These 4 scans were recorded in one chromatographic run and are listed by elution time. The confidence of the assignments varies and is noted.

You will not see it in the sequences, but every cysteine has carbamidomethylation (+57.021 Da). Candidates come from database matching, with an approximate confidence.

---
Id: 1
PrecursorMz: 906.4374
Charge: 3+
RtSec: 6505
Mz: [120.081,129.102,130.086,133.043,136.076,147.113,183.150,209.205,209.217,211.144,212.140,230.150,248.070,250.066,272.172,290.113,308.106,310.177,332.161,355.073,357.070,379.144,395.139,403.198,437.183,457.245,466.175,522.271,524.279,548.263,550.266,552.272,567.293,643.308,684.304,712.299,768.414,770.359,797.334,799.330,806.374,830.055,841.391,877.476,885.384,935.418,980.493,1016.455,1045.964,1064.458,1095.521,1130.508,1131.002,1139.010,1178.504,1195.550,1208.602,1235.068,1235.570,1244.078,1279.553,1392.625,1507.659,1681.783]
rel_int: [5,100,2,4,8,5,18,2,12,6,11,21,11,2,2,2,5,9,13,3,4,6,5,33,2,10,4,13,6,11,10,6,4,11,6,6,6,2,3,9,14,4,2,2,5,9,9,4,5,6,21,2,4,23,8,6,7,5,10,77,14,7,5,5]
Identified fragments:
- 147.113: y1
- 310.177: y2
- 457.245: y3
- 643.308: y5
- 806.374: y6
- 935.418: y7
- 1064.458: y8
- 1178.504: y9
- 1279.553: y10
- 1392.625: y11
- 1507.659: y12
- 1045.964: y17++
- 1139.010: y18++
- 1195.550: y19++
- 1244.078: y20++
- 230.150: b2
- 129.102: y1-H2O
- 130.086: y1-NH3
- 1235.068: y20-H2O++
- 1235.570: y20-NH3++
- 212.140: b2-H2O
- 183.150: internal-PI-CO
- 211.144: internal-PI
- 768.414: internal-PIWTRN
- 120.081: imm F
- 136.076: imm Y
Potential peptides:
1. TKPIWTRNPDDITNEEYGEFYK selected as M+1 90%
Source protein: Heat shock protein HSP 90-alpha (HSP90AA1, P07900) | Location: 293-314

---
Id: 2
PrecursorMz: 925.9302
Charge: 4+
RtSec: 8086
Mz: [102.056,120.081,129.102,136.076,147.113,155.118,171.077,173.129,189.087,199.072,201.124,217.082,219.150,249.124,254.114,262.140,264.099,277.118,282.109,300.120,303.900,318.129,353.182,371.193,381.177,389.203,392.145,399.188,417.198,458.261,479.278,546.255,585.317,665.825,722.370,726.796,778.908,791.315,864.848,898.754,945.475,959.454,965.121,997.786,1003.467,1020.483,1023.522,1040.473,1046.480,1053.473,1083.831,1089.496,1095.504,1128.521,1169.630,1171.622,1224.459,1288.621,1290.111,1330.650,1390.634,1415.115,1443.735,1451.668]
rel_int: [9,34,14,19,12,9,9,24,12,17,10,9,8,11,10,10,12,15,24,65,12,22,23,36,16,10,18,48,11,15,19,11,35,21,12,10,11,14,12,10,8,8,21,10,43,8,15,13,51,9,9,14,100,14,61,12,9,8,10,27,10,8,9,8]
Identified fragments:
- 147.113: y1
- 262.140: y2
- 458.261: y4
- 1330.650: y11
- 665.825: y11++
- 1443.735: y12
- 722.370: y12++
- 778.908: y13++
- 1390.634: y23++
- 965.121: y24+++
- 1003.467: y25+++
- 1046.480: y26+++
- 1095.504: y27+++
- 1128.521: y28+++
- 217.082: b2
- 318.129: b3
- 417.198: b4
- 129.102: y1-H2O
- 199.072: b2-H2O
- 300.120: b3-H2O
- 399.188: b4-H2O
- 546.255: b5-H2O
- 102.056: a1
- 189.087: a2
- 389.203: a4
- 173.129: internal-TV-CO
- 201.124: internal-TV
- 249.124: internal-FE-CO
- 277.118: internal-FE
- 392.145: internal-FED
- 120.081: imm F
- 136.076: imm Y
Potential peptides:
1. ESTVFEDLSDEAERDEYELLCPDN[Deamidated]TRKPVDK 85%
Precursor error: +4.9 ppm | Source protein: Lactotransferrin (LTF, P02788) | Location: 230-260

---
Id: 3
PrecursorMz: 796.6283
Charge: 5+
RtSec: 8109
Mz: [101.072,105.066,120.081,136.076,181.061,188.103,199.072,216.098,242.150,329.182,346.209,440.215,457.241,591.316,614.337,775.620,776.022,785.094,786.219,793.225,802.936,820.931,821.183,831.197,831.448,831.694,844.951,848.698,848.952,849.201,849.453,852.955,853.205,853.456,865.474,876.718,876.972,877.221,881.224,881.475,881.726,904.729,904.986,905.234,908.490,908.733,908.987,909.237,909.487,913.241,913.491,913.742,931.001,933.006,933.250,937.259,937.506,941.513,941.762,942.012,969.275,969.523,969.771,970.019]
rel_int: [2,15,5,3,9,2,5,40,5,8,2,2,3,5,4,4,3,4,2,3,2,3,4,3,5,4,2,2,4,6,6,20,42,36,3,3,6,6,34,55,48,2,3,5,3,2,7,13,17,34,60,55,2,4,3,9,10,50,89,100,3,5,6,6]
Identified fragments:
- 614.337: y14+++
- 785.094: y19+++
- 865.474: y21+++
- 908.490: y22+++
- 216.098: b2
- 329.182: b3
- 457.241: b4
- 199.072: b2-NH3
- 440.215: b4-NH3
- 188.103: a2
- 101.072: imm Q
Potential peptides:
1. SQLQISNNRTLELQGLINDLQRERENLRQEIEK selected as M+1 10%
2. SQLQISNN[Deamidated]RTLELQGLINDLQRERENLRQEIEK 10%
3. SQLQISN[Deamidated]NRTLELQGLINDLQRERENLRQEIEK 10%
4. SQLQISNNRTLELQGLIN[Deamidated]DLQRERENLRQEIEK 5%

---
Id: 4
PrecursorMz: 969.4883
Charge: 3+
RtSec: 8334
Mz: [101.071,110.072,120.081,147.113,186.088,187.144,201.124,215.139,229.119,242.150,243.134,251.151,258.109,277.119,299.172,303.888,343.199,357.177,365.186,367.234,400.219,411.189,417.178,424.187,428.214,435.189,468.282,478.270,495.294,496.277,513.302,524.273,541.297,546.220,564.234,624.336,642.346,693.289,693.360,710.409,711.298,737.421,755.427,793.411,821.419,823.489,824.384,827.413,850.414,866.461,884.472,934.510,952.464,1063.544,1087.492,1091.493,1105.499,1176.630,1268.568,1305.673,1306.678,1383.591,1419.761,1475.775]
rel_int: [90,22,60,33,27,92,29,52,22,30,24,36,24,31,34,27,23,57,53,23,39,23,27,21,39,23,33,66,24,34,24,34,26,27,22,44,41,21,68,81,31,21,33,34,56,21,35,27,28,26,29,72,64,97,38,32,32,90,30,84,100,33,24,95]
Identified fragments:
- 147.113: y1
- 365.186: y3
- 478.270: y4
- 693.360: y6
- 821.419: y7
- 934.510: y8
- 1063.544: y9
- 1176.630: y10
- 1305.673: y11
- 357.177: internal-NLE
- 101.071: imm Q
- 1306.678: y11 isotope
Potential peptides:
1. [Carbamyl]-SEISELRRTMQNLEIELQSQLSMK 90%
Precursor error: -7.1 ppm | Source protein: Keratin, type I cytoskeletal 14 (KRT14, P02533) | Location: 329-352

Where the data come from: Origin (species): Homo sapiens. Conditions of this sample: material: stimulated saliva; extract: LysC and trypsin digest; method: nano-LC C18 reversed phase, Q Exactive HF, top12 DDA HCD. The digest was prepared with trypsin. Fragmentation was carried out by HCD.